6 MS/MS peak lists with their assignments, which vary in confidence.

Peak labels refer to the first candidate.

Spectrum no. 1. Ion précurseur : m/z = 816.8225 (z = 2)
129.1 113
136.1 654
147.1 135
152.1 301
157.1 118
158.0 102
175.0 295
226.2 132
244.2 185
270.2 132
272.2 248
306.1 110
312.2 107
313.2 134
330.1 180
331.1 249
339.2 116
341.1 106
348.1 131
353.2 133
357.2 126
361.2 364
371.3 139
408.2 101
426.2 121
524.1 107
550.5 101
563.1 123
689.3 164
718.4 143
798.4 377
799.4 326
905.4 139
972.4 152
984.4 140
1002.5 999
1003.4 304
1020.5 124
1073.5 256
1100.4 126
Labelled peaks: no ion series assigned
Shortlist: no peptide assigned
Observed mass: 1631.630 Da

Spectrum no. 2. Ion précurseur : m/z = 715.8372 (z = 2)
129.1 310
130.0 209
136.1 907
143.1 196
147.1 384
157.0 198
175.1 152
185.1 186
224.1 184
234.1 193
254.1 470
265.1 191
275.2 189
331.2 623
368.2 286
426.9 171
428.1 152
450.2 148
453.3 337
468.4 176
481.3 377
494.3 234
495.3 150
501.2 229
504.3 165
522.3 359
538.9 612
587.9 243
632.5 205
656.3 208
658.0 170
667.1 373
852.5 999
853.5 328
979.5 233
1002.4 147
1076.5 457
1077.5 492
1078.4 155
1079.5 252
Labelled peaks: 147.1 = y1 | 234.1 = y2 | 331.2 = y3 | 468.4 = y4 | 656.3 = y6 | 852.5 = y8 | 426.9 = y8^2 | 1079.5 = y11 | 632.5 = y13^2 | 265.1 = b2 | 129.1 = y1-H2O | 450.2 = y4-H2O | 254.1 = b3-H3PO4 | 368.2 = b5-H3PO4 | 481.3 = b6-H3PO4 | 1002.4 = b11-H3PO4 | 667.1 = parent-H3PO4^2 | 853.5 = y8 13C
Shortlist:
1. S[+79.9663]PSGGLPVSTHPSK | fair
2. SPS[+79.9663]GGLPVSTHPSK | speculative
Taxon: Mus musculus
Observed mass: 1429.660 Da

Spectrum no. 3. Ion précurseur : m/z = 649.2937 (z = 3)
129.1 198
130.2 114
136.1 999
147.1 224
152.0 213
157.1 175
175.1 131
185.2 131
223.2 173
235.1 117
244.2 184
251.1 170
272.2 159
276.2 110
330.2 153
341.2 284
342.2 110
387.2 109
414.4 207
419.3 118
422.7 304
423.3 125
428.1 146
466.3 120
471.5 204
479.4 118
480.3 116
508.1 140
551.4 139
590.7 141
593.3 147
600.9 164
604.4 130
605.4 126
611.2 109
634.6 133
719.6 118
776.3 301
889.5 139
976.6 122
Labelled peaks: 147.1 = y1 | 276.2 = y2 | 604.4 = y5 | 776.3 = y7 | 889.5 = y8 | 976.6 = y9 | 251.1 = b2 | 479.4 = b4 | 593.3 = b5 | 129.1 = y1-H2O | 387.2 = y3-H2O | 223.2 = a2
Shortlist:
1. HINNNLS[+79.9663]PSLGDAQEEK | good
Elemental formula: C77H125N24O33P
Monoisotopic mass: 1944.8578 Da
Bonds covered: 9 of 16
Taxon: Mus musculus
Observed mass: 1944.859 Da

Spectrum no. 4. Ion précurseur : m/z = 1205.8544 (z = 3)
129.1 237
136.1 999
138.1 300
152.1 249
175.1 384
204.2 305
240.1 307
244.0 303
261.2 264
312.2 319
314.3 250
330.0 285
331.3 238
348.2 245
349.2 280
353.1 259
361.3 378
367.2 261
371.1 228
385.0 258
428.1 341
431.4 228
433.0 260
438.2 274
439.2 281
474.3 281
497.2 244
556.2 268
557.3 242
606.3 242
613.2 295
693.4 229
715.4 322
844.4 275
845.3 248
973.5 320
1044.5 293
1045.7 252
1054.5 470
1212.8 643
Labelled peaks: no ion series assigned
Shortlist: no peptide assigned
Observed mass: 3614.541 Da

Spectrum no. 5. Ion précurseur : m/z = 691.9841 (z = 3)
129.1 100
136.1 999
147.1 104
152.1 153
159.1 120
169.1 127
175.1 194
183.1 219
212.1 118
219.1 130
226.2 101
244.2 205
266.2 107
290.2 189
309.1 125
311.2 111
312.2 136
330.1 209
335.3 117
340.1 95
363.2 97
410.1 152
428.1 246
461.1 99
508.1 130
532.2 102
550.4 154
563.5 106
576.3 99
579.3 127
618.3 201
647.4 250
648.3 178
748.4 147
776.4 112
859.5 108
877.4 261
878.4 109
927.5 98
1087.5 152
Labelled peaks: 175.1 = y1 | 290.2 = y2 | 647.4 = y5 | 748.4 = y6 | 877.4 = y7 | 1087.5 = y9 | 859.5 = y7-H2O | 311.2 = b4-H3PO4 | 550.4 = b7-H3PO4 or b12-H3PO4^2 | 878.4 = y7 13C
Shortlist:
1. S[+79.9663]PGSPAAPELPIETELDDR | tentative
2. SPGS[+79.9663]PAAPELPIETELDDR | tentative
Taxon: Mus musculus
Observed mass: 2072.930 Da

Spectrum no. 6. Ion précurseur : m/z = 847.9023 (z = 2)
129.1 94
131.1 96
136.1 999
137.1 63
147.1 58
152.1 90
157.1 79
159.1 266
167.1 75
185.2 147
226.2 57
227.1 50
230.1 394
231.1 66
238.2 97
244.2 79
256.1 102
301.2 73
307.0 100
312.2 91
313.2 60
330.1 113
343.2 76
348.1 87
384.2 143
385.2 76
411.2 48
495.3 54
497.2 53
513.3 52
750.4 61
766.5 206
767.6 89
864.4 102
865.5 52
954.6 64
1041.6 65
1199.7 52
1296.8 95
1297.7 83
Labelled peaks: 147.1 = y1 | 244.2 = y2 | 411.2 = y3 | 864.4 = y8 | 159.1 = b2 | 230.1 = b3 | 301.2 = b4 | 129.1 = y1-H2O | 226.2 = y2-H2O | 384.2 = y4-H3PO4 | 497.2 = y5-H3PO4 | 750.4 = y7-NH3 | 766.5 = y8-H3PO4 | 954.6 = y10-H3PO4 | 1041.6 = y11-H3PO4 | 1199.7 = y13-H3PO4 | 1296.8 = y14-H3PO4 | 131.1 = a2 | 865.5 = y8 13C
Shortlist:
1. SAAAPSASSTPTAIAS[+79.9663]PK | firm
Elemental formula: C68H116N19O29P
Monoisotopic mass: 1693.7924 Da
Bonds covered: 7 of 17
Taxon: Mus musculus
Observed mass: 1693.790 Da

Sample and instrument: Sample from Mus musculus. Instrument used: Orbitrap Fusion Lumos. Low-resolution MS/MS; allow 0.5 m/z on fragment masses.